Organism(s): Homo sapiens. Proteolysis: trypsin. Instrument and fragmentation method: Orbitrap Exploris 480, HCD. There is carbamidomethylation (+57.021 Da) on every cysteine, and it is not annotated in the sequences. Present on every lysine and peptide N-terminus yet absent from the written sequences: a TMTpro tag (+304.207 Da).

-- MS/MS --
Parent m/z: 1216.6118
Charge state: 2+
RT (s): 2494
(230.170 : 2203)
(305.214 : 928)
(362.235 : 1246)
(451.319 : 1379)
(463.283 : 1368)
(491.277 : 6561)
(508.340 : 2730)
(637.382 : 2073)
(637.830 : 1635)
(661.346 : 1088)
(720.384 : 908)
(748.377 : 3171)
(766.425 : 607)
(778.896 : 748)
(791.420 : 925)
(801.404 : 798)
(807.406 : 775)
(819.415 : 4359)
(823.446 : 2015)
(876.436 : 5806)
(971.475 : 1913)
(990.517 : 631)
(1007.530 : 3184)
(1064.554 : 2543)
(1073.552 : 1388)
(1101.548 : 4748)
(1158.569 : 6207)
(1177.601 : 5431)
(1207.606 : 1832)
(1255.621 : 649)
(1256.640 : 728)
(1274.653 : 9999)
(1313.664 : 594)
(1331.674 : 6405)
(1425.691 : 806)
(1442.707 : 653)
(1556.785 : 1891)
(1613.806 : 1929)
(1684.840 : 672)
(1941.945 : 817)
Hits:
- GEP[+15.9949]GSAGPQGPP[+15.9949]GPSGEEGK (0.75)
Precursor neutral mass: 2431.209 Da
Ion assignments:
ion	m/z
y1	451.319
y2	508.340
y3	637.382
y4	766.425
y5	823.446
y7	1007.530
y8	1064.554
y9	1177.601
y10	1274.653
y10++	637.830
y11	1331.674
y13	1556.785
y13++	778.896
y14	1613.806
y14++	807.406
y15	1684.840
y18	1941.945
y18++	971.475
b1	362.235
b2	491.277
b4	661.346
b5	748.377
b6	819.415
b7	876.436
b9	1101.548
b10	1158.569
b11	1255.621
b13	1425.691
y10-H2O	1256.640
y11-H2O	1313.664
y12-NH3	1442.707
b6-H2O	801.404
a2	463.283
a5	720.384
a6	791.420
a9	1073.552
precursor-H2O++	1207.606
whole tag	305.214